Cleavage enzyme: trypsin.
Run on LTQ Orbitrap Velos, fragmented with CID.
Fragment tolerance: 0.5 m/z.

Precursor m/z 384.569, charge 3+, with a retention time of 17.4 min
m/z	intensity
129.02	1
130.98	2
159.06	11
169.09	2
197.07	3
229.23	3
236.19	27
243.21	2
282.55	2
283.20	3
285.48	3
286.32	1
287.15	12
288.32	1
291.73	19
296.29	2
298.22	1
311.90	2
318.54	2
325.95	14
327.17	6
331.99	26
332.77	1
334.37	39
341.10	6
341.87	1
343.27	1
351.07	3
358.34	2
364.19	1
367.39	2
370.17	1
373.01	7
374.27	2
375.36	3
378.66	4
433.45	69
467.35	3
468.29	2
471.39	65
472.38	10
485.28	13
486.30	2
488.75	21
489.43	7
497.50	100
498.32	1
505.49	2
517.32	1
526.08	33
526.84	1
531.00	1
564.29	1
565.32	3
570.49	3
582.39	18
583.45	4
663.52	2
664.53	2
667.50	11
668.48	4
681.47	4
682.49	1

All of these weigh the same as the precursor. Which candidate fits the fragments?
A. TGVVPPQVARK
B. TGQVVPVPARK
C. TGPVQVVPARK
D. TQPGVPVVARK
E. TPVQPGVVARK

Best fit: B
Matched b and y ion counts: 4 for A, 15 for B, 10 for C, 4 for D and 5 for E.

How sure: 99%
Assigned peaks:
374.27 → y3
471.39 → y4
236.19 → y4^2+
570.49 → y5
667.50 → y6
334.37 → y6^2+
433.45 → y8^2+
497.50 → y9^2+
331.99 → y9^3+
526.08 → y10^2+
159.06 → b2
287.15 → b3
485.28 → b5
243.21 → b5^2+
582.39 → b6
291.73 → b6^2+
681.47 → b7
467.35 → b5-H2O
565.32 → b6-NH3
472.38 → y4 M+1
486.30 → b5 M+1
583.45 → b6 M+1
668.48 → y6 M+1
682.49 → b7 M+1